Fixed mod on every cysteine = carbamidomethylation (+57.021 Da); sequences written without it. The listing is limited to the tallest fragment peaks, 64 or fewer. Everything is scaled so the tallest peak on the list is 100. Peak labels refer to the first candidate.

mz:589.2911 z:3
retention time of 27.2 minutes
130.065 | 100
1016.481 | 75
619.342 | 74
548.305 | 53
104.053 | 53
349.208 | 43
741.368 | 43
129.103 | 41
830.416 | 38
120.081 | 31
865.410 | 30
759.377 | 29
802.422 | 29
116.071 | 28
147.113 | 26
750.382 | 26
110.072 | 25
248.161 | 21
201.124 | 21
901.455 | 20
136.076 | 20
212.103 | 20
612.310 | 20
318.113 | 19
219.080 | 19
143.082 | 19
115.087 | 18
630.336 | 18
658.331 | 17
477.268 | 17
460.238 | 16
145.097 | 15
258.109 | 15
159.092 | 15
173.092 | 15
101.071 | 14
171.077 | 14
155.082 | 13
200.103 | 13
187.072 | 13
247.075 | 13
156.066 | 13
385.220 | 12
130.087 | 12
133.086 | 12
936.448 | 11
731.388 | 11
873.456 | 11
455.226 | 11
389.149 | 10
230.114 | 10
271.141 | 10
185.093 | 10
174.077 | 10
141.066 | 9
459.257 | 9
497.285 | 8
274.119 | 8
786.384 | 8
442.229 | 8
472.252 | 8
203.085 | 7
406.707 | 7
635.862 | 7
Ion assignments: b9 at 1016.481, y6 at 619.342, y5 at 548.305, imm(M) at 104.053, y3 at 349.208, b6-H2O at 741.368, y1-H2O at 129.103, b7 at 830.416, y8 at 865.410, b6 at 759.377, a7 at 802.422, y2-NH3++ at 116.071, y1 at 147.113, y7 at 750.382, y2 at 248.161, a2 at 201.124, b8 at 901.455, QT-H2O internal at 212.103, ADM internal at 318.113, DM-CO internal at 219.080, AA internal at 143.082, AA-CO internal at 115.087, a5 at 630.336, b5 at 658.331, y4 at 477.268, y4-NH3 at 460.238, TA-CO internal at 145.097, AAD internal at 258.109, imm(W) at 159.092, TA internal at 173.092, imm(Q) at 101.071, TA-H2O internal at 155.082, AQ internal at 200.103, AD internal at 187.072, DM internal at 247.075, b3 at 385.220, y1-NH3 at 130.087, y9 at 936.448, a6 at 731.388, a8 at 873.456, b4-NH3 at 455.226, AADM internal at 389.149, QT internal at 230.114, AAQ internal at 271.141, y4-H2O at 459.257, SW internal at 274.119, b8-H2O++ at 442.229, b4 at 472.252, MA internal at 203.085, b7-H2O++ at 406.707
Proposed peptides: {"DLRSWTAADMAAQTTK": "confident"}
PTMs: none
Elemental formula: C74H120N22O26S
Monoisotopic mass: 1764.8465 Da
Mass error: +2.8 ppm
Intensity explained: 79%
Backbone bonds with an ion: 13 of 15
Observed mass: 1764.851 Da

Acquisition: Sample source (organism): Homo sapiens. Recorded for this sample: strain: EBV-transformed B-lymphoblastoid cell line; material: cells; medium: RPMI with 10% fetal calf serum; extract: HLA-DQ bound peptides, anti-DQ affinity purification and acid elution; method: nano-LC C18, Q Exactive data-dependent acquisition, positive mode. MS2 fragmentation method: HCD.